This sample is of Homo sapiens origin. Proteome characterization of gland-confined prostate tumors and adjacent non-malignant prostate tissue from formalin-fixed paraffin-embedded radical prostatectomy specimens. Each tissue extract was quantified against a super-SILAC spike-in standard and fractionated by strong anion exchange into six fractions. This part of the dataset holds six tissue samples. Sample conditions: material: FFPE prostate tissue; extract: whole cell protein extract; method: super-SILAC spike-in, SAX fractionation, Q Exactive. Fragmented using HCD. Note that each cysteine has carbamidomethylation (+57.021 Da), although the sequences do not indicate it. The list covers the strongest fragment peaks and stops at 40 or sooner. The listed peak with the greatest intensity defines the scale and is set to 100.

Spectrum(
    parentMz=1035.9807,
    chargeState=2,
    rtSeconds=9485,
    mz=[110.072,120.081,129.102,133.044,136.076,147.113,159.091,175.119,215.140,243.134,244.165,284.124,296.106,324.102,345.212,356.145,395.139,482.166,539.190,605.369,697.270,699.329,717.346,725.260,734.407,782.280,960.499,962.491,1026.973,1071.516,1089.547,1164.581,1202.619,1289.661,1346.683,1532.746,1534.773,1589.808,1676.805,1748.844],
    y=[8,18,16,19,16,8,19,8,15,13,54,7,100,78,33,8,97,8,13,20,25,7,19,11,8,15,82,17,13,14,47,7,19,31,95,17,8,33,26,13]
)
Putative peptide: CYASGWGSIEPEEFLTPK - 0.99
Chemical formula: C94H135N21O30S; Calculated monoisotopic mass: 2069.9404 Da; Error: +3.1 ppm; From protein: Prostate-specific antigen (KLK3, P07288); Protein positions: 152-169; Species: Homo sapiens; Precursor neutral mass: 2069.947 Da; Order taken from the database: C1-Y2, P11-E12, F14-L15
Peak assignments: 120.081 (immonium F) | 129.102 (y1-H2O) | 133.044 (a1) | 136.076 (immonium Y) | 147.113 (y1) | 159.091 (immonium W) | 215.140 (int LT) | 243.134 (int IE) | 244.165 (y2) | 296.106 (a2) | 324.102 (b2) | 345.212 (y3) | 356.145 (int EPE) | 395.139 (b3) | 482.166 (b4) | 539.190 (b5) | 605.369 (y5) | 697.270 (a6) | 717.346 (int PEEFLT) | 725.260 (b6) | 734.407 (y6) | 782.280 (b7) | 960.499 (y8) | 1026.973 (p-H2O(2+)) | 1071.516 (y9-H2O) | 1089.547 (y9) | 1202.619 (y10) | 1289.661 (y11) | 1346.683 (y12) | 1532.746 (y13) | 1589.808 (y14) | 1676.805 (y15)